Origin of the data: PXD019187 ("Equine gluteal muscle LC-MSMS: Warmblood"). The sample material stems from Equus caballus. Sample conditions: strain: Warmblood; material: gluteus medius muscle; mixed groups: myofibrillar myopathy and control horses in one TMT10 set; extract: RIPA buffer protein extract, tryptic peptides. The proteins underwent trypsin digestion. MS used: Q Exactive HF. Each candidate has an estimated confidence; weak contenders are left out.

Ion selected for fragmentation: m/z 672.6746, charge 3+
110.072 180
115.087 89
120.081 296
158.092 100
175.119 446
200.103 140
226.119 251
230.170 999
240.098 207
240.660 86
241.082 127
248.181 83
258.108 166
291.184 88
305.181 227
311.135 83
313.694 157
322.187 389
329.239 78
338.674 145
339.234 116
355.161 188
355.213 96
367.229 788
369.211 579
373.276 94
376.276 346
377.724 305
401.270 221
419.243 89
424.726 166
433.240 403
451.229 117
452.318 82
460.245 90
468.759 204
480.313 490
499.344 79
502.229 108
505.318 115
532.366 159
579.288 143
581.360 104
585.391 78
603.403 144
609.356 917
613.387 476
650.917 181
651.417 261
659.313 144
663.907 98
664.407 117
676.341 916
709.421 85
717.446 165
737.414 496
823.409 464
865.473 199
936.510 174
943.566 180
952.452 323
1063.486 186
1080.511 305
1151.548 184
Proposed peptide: (tmt)-HLEQQAQEFPQEFR
Posterior probability: 99%
Alternative assignments: none close
Mods: a TMT 6/10/11-plex tag on the N-terminus
Theoretical neutral mass: 2015.0064 Da
Mass error: -2.2 ppm
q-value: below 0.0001
Protein match: Spectrin beta chain (SPTB, A0A3Q2HTV6)
Location: 801-814
Protein's organism: Equus caballus
Neutral mass: 2015.002 Da
Peak assignments: 110.072 imm(H), 120.081 imm(F), 158.092 y1-NH3, 175.119 y1, 200.103 QA internal, 226.119 y3++, 230.170 whole tag, 240.098 EQ-H2O internal, 240.660 b2++, 258.108 EQ internal, 305.181 b3++, 322.187 y2, 338.674 y5++, 339.234 a1, 355.161 PQE internal, 367.229 b1, 369.211 b4++, 424.726 b5-NH3++, 433.240 b5++, 451.229 y3, 452.318 a2, 460.245 b6-NH3++, 468.759 b6++, 480.313 b2, 502.229 QEFP internal, 579.288 y4, 581.360 a3, 609.356 b3, 659.313 y5-NH3, 676.341 y5, 709.421 a4, 737.414 b4, 823.409 y6, 865.473 b5, 936.510 b6, 952.452 y7, 1063.486 y8-NH3, 1080.511 y8, 1151.548 y9